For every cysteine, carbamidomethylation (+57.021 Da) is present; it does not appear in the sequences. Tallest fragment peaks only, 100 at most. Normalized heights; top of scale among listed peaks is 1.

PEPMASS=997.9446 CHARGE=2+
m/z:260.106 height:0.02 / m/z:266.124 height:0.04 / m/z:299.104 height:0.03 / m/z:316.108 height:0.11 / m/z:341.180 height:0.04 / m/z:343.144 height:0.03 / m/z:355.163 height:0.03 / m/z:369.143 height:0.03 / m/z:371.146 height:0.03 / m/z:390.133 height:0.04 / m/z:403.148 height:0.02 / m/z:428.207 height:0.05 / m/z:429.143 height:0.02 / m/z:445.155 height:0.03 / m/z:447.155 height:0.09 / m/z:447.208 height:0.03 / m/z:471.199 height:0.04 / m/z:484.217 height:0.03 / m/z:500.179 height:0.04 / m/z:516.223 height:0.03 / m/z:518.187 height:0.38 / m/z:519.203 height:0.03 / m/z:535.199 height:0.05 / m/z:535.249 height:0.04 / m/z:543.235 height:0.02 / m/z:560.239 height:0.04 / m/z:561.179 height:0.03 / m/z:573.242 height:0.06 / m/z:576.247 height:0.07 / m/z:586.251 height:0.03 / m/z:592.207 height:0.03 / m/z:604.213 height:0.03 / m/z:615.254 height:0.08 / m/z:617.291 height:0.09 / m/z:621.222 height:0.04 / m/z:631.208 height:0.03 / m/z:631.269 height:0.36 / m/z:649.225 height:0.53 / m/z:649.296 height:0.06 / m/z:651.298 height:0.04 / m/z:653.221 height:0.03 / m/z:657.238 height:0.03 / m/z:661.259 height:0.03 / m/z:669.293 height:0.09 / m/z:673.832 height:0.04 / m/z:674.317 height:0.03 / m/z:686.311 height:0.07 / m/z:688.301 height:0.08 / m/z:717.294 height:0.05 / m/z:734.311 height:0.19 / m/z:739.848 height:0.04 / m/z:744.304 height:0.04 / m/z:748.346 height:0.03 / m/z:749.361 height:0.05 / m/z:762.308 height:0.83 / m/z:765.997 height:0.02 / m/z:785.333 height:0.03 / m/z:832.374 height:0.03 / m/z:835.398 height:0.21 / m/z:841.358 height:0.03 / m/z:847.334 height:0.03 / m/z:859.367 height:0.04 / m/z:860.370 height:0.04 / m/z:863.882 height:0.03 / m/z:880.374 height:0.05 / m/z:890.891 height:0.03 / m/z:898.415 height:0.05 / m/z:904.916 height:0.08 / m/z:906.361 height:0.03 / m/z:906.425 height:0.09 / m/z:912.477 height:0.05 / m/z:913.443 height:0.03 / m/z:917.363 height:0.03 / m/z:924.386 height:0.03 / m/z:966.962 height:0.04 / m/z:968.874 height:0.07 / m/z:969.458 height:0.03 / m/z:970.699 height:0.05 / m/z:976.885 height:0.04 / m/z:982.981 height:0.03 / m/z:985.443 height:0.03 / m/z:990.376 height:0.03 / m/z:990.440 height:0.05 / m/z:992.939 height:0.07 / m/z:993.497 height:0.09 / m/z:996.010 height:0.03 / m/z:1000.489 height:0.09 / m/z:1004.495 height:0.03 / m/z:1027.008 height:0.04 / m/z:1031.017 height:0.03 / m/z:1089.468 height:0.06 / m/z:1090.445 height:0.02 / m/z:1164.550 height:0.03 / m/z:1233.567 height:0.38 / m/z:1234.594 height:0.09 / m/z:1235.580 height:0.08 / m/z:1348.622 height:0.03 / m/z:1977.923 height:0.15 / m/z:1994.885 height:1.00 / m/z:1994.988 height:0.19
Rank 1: GEEMAMLPETASVNDCLK (firm)
Precursor error: -2.4 ppm | Intensity explained: 53% | Cleavages seen: 11 of 17 | Source protein: KpsF/GutQ family protein (Amuc_0523, B2UNZ1) | Position in protein: 207-224 | Organism: Akkermansia muciniphila | Residues whose order the peaks leave open: G1-E2, E9-T10, S12-V13, D15-K18
Matched peaks: 1994.885 is precursor, 762.308 is b7, 649.225 is b6, 1233.567 is y11, 518.187 is b5, 835.398 is y7, 316.108 is b3, 617.291 is y11++, 906.425 is y8, 447.155 is b4, 904.916 is y16++, 1089.468 is b10, 649.296 is y5, 990.440 is y9-NH3, 673.832 is y12++, 744.304 is b7-H2O, 535.249 is y4, 860.370 is b8 iso1, 859.367 is b8, 390.133 is EEM internal, 500.179 is b5-H2O, 841.358 is b8-H2O, 447.208 is MAML internal, 429.143 is b4-H2O

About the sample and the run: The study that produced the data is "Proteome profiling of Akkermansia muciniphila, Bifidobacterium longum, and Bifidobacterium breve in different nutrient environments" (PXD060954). Taxon: Akkermansia muciniphila ATCC BAA-835. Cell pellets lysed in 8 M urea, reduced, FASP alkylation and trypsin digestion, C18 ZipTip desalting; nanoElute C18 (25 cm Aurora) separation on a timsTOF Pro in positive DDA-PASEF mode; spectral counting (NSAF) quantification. Conditions of this sample: strain: ATCC BAA-835; treatment: monoculture; medium: BHI base medium; material: cell pellet; time: 24 h. Peptides were produced with trypsin as the protease. Source instrument: timsTOF Pro.